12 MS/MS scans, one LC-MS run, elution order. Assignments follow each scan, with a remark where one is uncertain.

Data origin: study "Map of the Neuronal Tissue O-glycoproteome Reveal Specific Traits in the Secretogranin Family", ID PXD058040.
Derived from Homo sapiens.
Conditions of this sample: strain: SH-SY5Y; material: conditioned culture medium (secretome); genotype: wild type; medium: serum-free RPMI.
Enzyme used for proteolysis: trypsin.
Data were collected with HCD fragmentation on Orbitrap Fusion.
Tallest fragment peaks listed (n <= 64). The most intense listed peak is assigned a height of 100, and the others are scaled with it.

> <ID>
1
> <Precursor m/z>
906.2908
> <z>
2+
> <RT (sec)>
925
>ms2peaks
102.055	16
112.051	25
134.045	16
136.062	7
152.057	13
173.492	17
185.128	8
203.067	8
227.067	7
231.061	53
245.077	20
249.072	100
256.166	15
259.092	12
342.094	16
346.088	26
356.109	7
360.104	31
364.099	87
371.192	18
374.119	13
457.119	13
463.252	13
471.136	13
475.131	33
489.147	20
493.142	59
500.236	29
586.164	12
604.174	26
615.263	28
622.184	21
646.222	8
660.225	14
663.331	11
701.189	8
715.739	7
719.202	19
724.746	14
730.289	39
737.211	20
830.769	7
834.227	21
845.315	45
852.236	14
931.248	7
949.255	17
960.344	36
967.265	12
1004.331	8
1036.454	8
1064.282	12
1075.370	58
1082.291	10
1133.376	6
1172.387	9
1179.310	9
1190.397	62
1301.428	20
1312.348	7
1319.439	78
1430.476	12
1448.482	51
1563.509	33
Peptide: LAADEDDDDDDEEDDD [very strong, 99%]
PTMs: none; Precursor error: +0.5 ppm; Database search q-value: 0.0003; Protein match: Nucleophosmin (NPM1, P06748); Location: 158-173; Protein's organism: Homo sapiens; Specificity: one end was not made by the enzyme
Fragment ions: 102.055: Imm-E, 134.045: y1, 185.128: b2, 227.067: DE-H2O internal, 231.061: y2-H2O, 245.077: DE internal, 249.072: y2, 256.166: b3, 259.092: EE internal, 342.094: DED-H2O internal, 346.088: y3-H2O, 356.109: DEE-H2O internal, 360.104: DED internal, 364.099: y3, 371.192: b4, 374.119: DEE internal, 475.131: y4-H2O, 489.147: DDEE internal, 493.142: y4, 500.236: b5, 604.174: y5-H2O, 615.263: b6, 622.184: y5, 719.202: y6-H2O, 730.289: b7, 737.211: y6, 834.227: y7-H2O, 845.315: b8, 852.236: y7, 949.255: y8-H2O, 960.344: b9, 967.265: y8, 1064.282: y9-H2O, 1075.370: b10, 1082.291: y9, 1172.387: b11-H2O, 1179.310: y10-H2O, 1190.397: b11, 1301.428: b12-H2O, 1312.348: y11, 1319.439: b12, 1430.476: b13-H2O, 1448.482: b13, 1563.509: b14

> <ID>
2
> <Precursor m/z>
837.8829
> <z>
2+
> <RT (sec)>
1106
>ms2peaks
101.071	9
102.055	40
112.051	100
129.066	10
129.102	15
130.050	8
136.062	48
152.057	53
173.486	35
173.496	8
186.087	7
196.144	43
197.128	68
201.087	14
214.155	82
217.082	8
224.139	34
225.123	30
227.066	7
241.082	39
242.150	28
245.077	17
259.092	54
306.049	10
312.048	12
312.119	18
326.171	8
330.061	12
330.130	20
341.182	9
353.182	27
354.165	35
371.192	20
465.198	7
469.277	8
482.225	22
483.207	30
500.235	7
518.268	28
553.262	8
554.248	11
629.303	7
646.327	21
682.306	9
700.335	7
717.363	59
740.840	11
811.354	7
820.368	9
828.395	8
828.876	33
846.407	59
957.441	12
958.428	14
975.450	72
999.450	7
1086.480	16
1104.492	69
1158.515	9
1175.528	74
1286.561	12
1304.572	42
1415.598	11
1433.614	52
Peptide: QLEEAEEEAQRANAS [very strong, 98%]
PTMs: none; Precursor error: +1.2 ppm; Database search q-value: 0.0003; Protein match: Myosin-9 (MYH9, P35579); Location: 1878-1892; Protein's organism: Homo sapiens; Specificity: one end was not made by the enzyme
Fragment ions: 101.071: a1, 102.055: Imm-E, 186.087: AN internal, 201.087: EA internal, 214.155: a2, 224.139: b2-H2O, 225.123: b2-NH3, 241.082: EE-H2O internal, 242.150: b2, 259.092: EE internal, 312.119: EEA-H2O internal, 330.130: EEA internal, 353.182: b3-H2O, 354.165: b3-NH3, 371.192: b3, 482.225: b4-H2O, 483.207: b4-NH3, 500.235: b4, 518.268: y5, 553.262: b5-H2O, 554.248: b5-NH3, 629.303: y6-NH3, 646.327: y6, 682.306: b6-H2O, 700.335: y7-NH3, 717.363: y7, 740.840: b13-H2O^2, 811.354: b7-H2O, 828.395: y8-H2O, 828.876: prec-H2O^2, 846.407: y8, 957.441: y9-H2O, 958.428: y9-NH3, 975.450: y9, 1086.480: y10-H2O, 1104.492: y10, 1175.528: y11, 1286.561: y12-H2O, 1304.572: y12, 1415.598: y13-H2O, 1433.614: y13

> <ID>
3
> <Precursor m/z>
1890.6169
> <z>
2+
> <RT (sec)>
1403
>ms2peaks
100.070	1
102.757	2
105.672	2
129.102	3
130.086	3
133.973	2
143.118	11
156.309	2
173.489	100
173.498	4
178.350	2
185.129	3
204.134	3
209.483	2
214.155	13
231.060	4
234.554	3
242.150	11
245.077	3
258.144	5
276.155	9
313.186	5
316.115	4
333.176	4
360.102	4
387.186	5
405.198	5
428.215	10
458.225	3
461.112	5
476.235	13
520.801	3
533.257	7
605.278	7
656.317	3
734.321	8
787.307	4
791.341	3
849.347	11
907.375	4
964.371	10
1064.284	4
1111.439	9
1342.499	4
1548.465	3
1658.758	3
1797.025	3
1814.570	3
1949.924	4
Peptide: [Carbamidomethyl]-LAADEDDDDDDEEDDDEDDDDDDFDDEEAEEK [very weak, 35%]
Fragment ions: 129.102: y1-H2O, 130.086: y1-NH3, 143.118: a1, 214.155: a2, 231.060: DD internal, 242.150: b2, 245.077: DE internal, 258.144: y2-H2O, 276.155: y2, 313.186: b3, 316.115: ADE internal, 360.102: DED internal, 387.186: y3-H2O, 405.198: y3, 428.215: b4, 458.225: y4-H2O, 461.112: DDDD internal, 476.235: y4, 605.278: y5, 734.321: y6, 787.307: b7, 849.347: y7, 964.371: y8, 1111.439: y9

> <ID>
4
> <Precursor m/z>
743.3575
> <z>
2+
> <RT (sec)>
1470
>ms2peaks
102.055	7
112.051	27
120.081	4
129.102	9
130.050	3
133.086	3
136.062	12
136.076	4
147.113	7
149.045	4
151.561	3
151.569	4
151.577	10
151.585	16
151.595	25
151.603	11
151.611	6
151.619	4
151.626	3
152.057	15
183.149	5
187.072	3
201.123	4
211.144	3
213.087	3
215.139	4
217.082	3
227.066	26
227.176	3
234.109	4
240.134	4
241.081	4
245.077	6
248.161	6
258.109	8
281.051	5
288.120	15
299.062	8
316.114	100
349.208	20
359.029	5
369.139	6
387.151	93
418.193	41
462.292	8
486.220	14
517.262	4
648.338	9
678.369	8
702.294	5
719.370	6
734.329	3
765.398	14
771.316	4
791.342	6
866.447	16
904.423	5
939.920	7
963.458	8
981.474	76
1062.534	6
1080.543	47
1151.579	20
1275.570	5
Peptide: PLNEQIAEAEEDK [very weak, 35%]
Fragment ions: 102.055: Imm-E, 129.102: y1-H2O, 147.113: y1, 183.149: a2, 211.144: b2, 702.294: y6-H2O, 791.342: y7, 904.423: y8, 1275.570: y11

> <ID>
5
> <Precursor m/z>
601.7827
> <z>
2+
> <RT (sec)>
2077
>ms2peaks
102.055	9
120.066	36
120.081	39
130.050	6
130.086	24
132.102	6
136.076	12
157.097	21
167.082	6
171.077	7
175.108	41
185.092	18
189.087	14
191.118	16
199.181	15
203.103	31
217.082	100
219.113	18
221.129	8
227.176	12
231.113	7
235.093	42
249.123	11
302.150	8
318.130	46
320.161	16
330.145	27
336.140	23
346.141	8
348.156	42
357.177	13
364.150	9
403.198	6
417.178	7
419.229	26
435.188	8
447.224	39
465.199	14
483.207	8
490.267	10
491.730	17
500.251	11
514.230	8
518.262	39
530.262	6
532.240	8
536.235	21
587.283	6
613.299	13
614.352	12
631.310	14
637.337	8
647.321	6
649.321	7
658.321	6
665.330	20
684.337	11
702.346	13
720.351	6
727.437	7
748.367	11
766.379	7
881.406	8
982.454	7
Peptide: TTPSYVAFTDT [very strong, 99%]
PTMs: none; Precursor error: +0.5 ppm; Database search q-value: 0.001; Specificity: one end was not made by the enzyme
Fragment ions: 102.055: y1-H2O, 120.066: y1, 120.081: Imm-F, 136.076: Imm-Y, 175.108: a2, 185.092: b2-H2O, 191.118: AF-CO internal, 203.103: b2, 217.082: y2-H2O, 219.113: AF internal, 221.129: FT-CO internal, 231.113: FT-H2O internal, 235.093: y2, 249.123: FT internal, 302.150: AFT-H2O internal, 318.130: y3-H2O, 320.161: AFT internal, 330.145: PSY-H2O internal, 336.140: y3, 346.141: FTD-H2O internal, 348.156: PSY internal, 364.150: FTD internal, 419.229: VAFT internal, 435.188: AFTD internal, 447.224: PSYV internal, 465.199: y4-H2O, 483.207: y4, 518.262: PSYVA internal, 532.240: b5-H2O, 536.235: y5-H2O, 631.310: b6-H2O, 649.321: b6, 665.330: PSYVAF internal, 702.346: b7-H2O, 720.351: b7, 982.454: y9-H2O

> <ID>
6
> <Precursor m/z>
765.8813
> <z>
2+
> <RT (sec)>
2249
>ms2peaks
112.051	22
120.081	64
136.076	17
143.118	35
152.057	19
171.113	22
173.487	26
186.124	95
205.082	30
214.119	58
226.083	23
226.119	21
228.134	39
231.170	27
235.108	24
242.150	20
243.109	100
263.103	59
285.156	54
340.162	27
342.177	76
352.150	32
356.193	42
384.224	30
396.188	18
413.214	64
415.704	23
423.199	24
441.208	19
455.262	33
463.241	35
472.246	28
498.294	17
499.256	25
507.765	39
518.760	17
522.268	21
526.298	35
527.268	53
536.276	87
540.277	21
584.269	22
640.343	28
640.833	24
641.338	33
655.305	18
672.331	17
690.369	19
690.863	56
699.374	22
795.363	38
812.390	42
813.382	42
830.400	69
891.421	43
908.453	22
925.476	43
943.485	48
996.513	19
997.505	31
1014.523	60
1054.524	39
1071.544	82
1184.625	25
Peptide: NQVALNPQNTVFDA [very strong, 99%]
PTMs: none; Precursor error: +0.4 ppm; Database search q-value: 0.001; Protein match: Heat shock 70 kDa protein 1A (HSPA1A, P0DMV8); Location: 57-70; Protein's organism: Homo sapiens; Specificity: one end was not made by the enzyme
Fragment ions: 120.081: Imm-F, 205.082: y2, 226.083: b2-NH3, 243.109: b2, 340.162: NPQ internal, 342.177: b3, 352.150: y3, 396.188: b4-NH3, 413.214: b4, 441.208: PQNT internal, 526.298: b5, 540.277: PQNTV internal, 640.343: b6, 891.421: y8

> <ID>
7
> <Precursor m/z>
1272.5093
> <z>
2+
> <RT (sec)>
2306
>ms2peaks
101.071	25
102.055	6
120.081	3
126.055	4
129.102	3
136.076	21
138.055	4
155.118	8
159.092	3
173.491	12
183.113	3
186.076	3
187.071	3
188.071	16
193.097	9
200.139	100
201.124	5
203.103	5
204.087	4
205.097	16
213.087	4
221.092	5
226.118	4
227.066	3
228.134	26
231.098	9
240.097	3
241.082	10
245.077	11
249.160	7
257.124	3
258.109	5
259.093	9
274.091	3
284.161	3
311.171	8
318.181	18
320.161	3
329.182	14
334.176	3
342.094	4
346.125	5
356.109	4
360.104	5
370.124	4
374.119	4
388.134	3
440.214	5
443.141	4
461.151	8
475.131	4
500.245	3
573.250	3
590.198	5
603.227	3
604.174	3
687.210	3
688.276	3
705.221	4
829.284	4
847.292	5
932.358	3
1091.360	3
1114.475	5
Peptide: [Carbamidomethyl]-AVTEDDEDEDDDKEDEVGYIW [weak, 40%]
Fragment ions: 101.071: a1, 102.055: Imm-E, 136.076: Imm-Y, 159.092: Imm-W, 183.113: VT-H2O internal, 193.097: GY-CO internal, 200.139: a2, 201.124: VT internal, 203.103: TE-CO internal, 205.097: y1, 213.087: TE-H2O internal, 221.092: GY internal, 227.066: ED-H2O internal, 228.134: b2, 231.098: TE internal, 245.077: ED internal, 311.171: b3-H2O, 318.181: y2, 320.161: VGY internal, 329.182: b3, 334.176: GYI internal, 342.094: EDD-H2O internal, 346.125: TED internal, 356.109: EDE-H2O internal, 360.104: EDD internal, 374.119: EDE internal, 440.214: b4-H2O, 461.151: TEDD internal, 475.131: DDED internal, 573.250: b5, 688.276: b6

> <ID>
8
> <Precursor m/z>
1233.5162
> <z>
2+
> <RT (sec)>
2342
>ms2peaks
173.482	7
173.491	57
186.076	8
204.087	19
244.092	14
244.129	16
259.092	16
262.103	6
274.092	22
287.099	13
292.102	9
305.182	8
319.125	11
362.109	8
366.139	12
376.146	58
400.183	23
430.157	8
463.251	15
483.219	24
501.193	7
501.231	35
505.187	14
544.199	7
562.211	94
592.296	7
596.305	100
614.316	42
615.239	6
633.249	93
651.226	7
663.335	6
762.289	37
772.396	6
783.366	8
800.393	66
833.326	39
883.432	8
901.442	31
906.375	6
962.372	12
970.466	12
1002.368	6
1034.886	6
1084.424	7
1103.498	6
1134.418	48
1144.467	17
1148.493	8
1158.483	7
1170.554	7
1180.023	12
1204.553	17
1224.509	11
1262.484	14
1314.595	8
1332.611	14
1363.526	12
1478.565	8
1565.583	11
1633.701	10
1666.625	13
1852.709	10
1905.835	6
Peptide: D[Carbamidomethyl]NLTLWTSDTQGDEAEAGEGGEN [weak, 45%]
Fragment ions: 244.092: y2-H2O, 262.103: y2, 287.099: b2, 319.125: y3, 376.146: y4, 400.183: b3, 430.157: QGDE internal, 483.219: b4-H2O, 501.231: b4, 505.187: y5, 544.199: y6-H2O, 562.211: y6, 596.305: b5-H2O, 614.316: b5, 615.239: y7-H2O, 633.249: y7, 762.289: y8, 772.396: a6, 783.366: b6-NH3, 800.393: b6, 833.326: y9, 883.432: b7-H2O, 901.442: b7, 962.372: y10, 970.466: b8-H2O, 1103.498: b9, 1134.418: y12, 1204.553: b10, 1224.509: prec-H2O^2, 1262.484: y13, 1314.595: b11-H2O, 1332.611: b11, 1363.526: y14, 1478.565: y15, 1565.583: y16, 1633.701: b14, 1666.625: y17, 1852.709: y18

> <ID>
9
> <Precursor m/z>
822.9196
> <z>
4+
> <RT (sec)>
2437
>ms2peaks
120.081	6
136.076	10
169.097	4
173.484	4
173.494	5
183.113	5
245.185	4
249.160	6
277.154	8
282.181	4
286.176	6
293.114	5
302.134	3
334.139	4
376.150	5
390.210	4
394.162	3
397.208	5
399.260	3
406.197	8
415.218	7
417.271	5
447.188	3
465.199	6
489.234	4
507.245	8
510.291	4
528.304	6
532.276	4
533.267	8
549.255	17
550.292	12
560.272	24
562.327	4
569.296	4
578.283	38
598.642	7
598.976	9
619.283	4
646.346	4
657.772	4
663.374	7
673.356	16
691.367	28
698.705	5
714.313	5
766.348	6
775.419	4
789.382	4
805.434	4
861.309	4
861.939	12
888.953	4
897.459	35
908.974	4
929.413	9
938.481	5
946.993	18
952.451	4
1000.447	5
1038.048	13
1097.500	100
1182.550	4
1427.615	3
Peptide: M[Oxidation]KEIAEAYLGK[Carbamidomethyl]TVTNAVVTVPAYFNDSQR [very weak, 35%]
Fragment ions: 120.081: Imm-F, 136.076: Imm-Y, 169.097: PA internal, 249.160: YL-CO internal, 277.154: YL internal, 390.210: y3, 399.260: VVTV internal, 533.267: b9^2, 549.255: y9^2, 598.642: b16^3, 598.976: b16^3+i, 619.283: y5, 766.348: y6, 789.382: b7, 861.939: b15^2, 888.953: b16-NH3^2, 897.459: b16^2, 929.413: y7, 938.481: b17-NH3^2, 946.993: b17^2, 952.451: b8, 1000.447: y8, 1038.048: b19-H2O^2, 1097.500: y9

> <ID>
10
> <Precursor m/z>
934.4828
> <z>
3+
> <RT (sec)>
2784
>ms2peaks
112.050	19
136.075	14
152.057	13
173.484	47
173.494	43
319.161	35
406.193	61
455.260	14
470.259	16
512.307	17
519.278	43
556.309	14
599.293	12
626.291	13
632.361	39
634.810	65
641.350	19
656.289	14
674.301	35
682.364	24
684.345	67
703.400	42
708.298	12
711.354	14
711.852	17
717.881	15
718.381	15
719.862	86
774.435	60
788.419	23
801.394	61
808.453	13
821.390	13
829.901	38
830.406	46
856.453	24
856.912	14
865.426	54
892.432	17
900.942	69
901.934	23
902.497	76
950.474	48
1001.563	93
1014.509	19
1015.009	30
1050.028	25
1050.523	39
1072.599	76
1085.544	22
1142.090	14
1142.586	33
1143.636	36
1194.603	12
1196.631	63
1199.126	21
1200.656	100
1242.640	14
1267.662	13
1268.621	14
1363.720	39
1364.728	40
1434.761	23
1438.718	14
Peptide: ELNK[Carbamidomethyl]SINPDEAVAYGAAVQAAILSGDK [weak, 50%]; else E[Carbamidomethyl]LNKSINPDEAVAYGAAVQAAILSGDK [very weak, 5%]
The site of the modification is ambiguous.
Fragment ions for the first candidate: 136.075: Imm-Y, 319.161: y3, 406.193: y4, 519.278: y5, 599.293: b10^2, 626.291: b11-NH3^2, 632.361: y6, 634.810: b11^2, 682.364: y14^2, 684.345: b12^2, 703.400: y7, 711.354: b13-NH3^2, 711.852: b13-NH3^2+i, 717.881: y15^2, 718.381: y15^2+i, 719.862: b13^2, 774.435: y8, 801.394: b14^2, 821.390: b15-NH3^2, 829.901: b15^2, 830.406: b15^2+i, 856.453: b7, 856.912: b16-NH3^2, 865.426: b16^2, 892.432: b17-NH3^2, 900.942: b17^2, 902.497: y9, 950.474: b18^2, 1001.563: y10, 1014.509: b19^2, 1015.009: b19^2+i, 1050.028: b20^2, 1050.523: b9-H2O, 1072.599: y11, 1085.544: b21^2, 1142.090: b22^2, 1142.586: b22^2+i, 1143.636: y12, 1200.656: y13, 1268.621: b11, 1363.720: y14, 1364.728: y14+i, 1434.761: y15, 1438.718: b13

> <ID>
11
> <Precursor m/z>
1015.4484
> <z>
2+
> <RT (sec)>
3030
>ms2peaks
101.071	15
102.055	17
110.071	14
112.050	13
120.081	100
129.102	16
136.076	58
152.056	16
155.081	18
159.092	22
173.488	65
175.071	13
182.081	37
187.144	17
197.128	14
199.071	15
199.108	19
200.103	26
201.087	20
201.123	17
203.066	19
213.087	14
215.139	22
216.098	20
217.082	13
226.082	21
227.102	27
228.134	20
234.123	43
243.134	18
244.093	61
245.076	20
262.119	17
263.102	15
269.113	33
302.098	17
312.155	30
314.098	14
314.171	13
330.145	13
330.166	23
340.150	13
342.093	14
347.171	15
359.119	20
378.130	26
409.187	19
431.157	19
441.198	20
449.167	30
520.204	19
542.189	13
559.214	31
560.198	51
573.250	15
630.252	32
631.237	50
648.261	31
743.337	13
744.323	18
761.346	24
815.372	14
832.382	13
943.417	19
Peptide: QAFDDAIAELDTLNEDSY [strong, 90%]
PTMs: none; Precursor error: +1.1 ppm; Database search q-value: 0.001; Protein match: 14-3-3 protein eta (YWHAH, Q04917); Location: 199-216; Protein's organism: Homo sapiens; Specificity: one end was not made by the enzyme
Fragment ions: 101.071: a1, 102.055: Imm-E, 120.081: Imm-F, 136.076: Imm-Y, 182.081: y1, 200.103: b2, 269.113: y2, 302.098: DDA internal, 312.155: LDT-H2O internal, 314.171: IAE internal, 330.145: b3-NH3, 330.166: LDT internal, 347.171: b3, 359.119: NED internal, 378.130: FDD internal, 449.167: AFDD internal, 559.214: b5-H2O, 560.198: b5-NH3, 630.252: b6-H2O, 631.237: b6-NH3, 648.261: b6, 743.337: b7-H2O, 744.323: b7-NH3, 761.346: b7, 832.382: b8, 943.417: b9-H2O

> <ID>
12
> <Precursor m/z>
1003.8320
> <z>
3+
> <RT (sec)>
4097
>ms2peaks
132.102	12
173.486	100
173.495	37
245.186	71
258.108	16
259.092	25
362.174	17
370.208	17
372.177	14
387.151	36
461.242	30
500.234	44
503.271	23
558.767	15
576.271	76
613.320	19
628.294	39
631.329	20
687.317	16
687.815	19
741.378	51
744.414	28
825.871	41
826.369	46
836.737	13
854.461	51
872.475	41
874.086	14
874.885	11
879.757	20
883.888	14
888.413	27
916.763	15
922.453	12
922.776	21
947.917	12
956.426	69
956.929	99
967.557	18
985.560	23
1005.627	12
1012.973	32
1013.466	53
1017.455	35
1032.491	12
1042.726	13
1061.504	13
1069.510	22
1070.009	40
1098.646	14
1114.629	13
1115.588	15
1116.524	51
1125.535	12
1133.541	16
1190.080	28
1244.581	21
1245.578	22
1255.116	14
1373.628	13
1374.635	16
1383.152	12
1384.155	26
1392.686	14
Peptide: TLM[Oxidation]VDPSQEVQENYNFLLQLQEELL [very strong, 99%]
PTMs: oxidation on M3; Precursor error: +1.8 ppm; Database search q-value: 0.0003; Protein match: FACT complex subunit SPT16 (SUPT16H, Q9Y5B9); Location: 289-313; Protein's organism: Homo sapiens; Specificity: one end was not made by the enzyme
Fragment ions: 132.102: y1, 245.186: y2, 362.174: b3, 370.208: QLQ internal, 372.177: EEL internal, 387.151: QEE internal, 461.242: b4, 500.234: LQEE internal, 503.271: y4, 576.271: b5, 613.320: y5-H2O, 631.329: y5, 744.414: y6, 854.461: y7-H2O, 872.475: y7, 888.413: b8, 985.560: y8, 1017.455: b9, 1098.646: y9, 1116.524: b10, 1244.581: b11, 1245.578: b11+i, 1373.628: b12, 1374.635: b12+i